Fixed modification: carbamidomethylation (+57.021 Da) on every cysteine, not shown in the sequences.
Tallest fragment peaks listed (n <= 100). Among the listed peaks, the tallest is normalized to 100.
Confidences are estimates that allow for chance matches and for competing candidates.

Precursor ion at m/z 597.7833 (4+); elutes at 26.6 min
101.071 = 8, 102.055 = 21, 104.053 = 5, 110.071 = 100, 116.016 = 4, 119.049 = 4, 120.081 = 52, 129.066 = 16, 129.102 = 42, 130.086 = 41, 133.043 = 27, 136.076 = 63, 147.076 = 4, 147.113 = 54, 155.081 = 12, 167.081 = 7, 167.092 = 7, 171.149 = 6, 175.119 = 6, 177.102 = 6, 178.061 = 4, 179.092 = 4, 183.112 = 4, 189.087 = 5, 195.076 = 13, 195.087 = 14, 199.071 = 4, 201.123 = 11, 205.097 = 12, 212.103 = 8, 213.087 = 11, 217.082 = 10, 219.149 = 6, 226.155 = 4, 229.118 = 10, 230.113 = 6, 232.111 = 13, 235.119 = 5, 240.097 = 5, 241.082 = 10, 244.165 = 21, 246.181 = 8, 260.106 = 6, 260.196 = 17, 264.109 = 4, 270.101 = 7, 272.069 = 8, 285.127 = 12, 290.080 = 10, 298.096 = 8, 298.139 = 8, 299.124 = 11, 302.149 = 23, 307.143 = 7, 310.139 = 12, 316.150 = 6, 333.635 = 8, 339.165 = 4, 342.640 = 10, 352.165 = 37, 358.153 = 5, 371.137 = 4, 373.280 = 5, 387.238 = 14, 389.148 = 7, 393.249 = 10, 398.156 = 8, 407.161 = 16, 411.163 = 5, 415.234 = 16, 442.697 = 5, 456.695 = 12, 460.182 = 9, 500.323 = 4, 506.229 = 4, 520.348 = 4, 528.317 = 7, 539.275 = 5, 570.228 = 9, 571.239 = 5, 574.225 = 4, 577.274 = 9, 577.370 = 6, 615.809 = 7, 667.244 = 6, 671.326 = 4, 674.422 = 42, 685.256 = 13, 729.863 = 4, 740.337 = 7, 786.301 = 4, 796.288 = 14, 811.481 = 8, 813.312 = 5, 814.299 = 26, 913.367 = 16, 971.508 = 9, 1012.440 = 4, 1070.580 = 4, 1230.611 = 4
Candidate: QEYGHSEVVECVCHPGFLLK (0.99)
Modified residues: only the fixed ones | Formula: C105H158N28O32S2 | Calculated mass: 2387.1038 Da | Error: +0.1 ppm | Bond coverage: 11 of 19 | Source protein: Complement factor H (CFH, F7E3H8) | Position in protein: 655-674 | Measured neutral mass: 2387.104 Da
Labelled peaks:
m/z 101.071: a_1
m/z 102.055: E immonium
m/z 110.071: H immonium
m/z 120.081: F immonium
m/z 129.102: y_1-H2O
m/z 130.086: y_1-NH3
m/z 133.043: C(cam) immonium
m/z 136.076: Y immonium
m/z 147.113: y_1
m/z 155.081: int PG
m/z 167.092: int GH-CO
m/z 177.102: int GF-CO
m/z 189.087: int SE-CO
m/z 195.087: int GH
m/z 199.071: int SE-H2O
m/z 201.123: int EV-CO
m/z 205.097: int GF
m/z 217.082: int SE
m/z 229.118: int EV
m/z 230.113: a_2
m/z 232.111: int CV-CO
m/z 235.119: int HP
m/z 240.097: b_2-H2O
m/z 241.082: b_2-NH3
m/z 260.106: int CV
m/z 260.196: y_2
m/z 270.101: int CH-CO
m/z 272.069: int EC-H2O
m/z 290.080: int EC
m/z 298.096: int CH
m/z 298.139: int SEV-H2O
m/z 299.124: b_5-H2O++
m/z 302.149: int PGF
m/z 316.150: int SEV
m/z 342.640: b_6-H2O++
m/z 358.153: int YGH
m/z 371.137: int VEC-H2O
m/z 373.280: y_3
m/z 389.148: int VEC
m/z 407.161: b_7-H2O++
m/z 411.163: int GHSE
m/z 415.234: int PGFL
m/z 456.695: b_8-H2O++
m/z 460.182: b_4-H2O
m/z 506.229: b_9-H2O++
m/z 520.348: y_4
m/z 528.317: int PGFLL
m/z 571.239: b_10-NH3++
m/z 577.370: y_5
m/z 615.809: y_10++
m/z 671.326: y_11-H2O++
m/z 674.422: y_6
m/z 685.256: b_6-NH3
m/z 729.863: y_12++
m/z 811.481: y_7
m/z 813.312: b_7-H2O
m/z 814.299: b_7-NH3
m/z 913.367: b_8-NH3
m/z 971.508: y_8
m/z 1012.440: b_9-NH3
m/z 1070.580: y_9
m/z 1230.611: y_10

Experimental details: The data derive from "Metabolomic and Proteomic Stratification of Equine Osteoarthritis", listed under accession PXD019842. The sample under study is from Equus caballus. Recorded for this sample: material: synovial fluid; extract: ProteoMiner depleted. Peptides were produced with trypsin as the protease. Run on Q Exactive.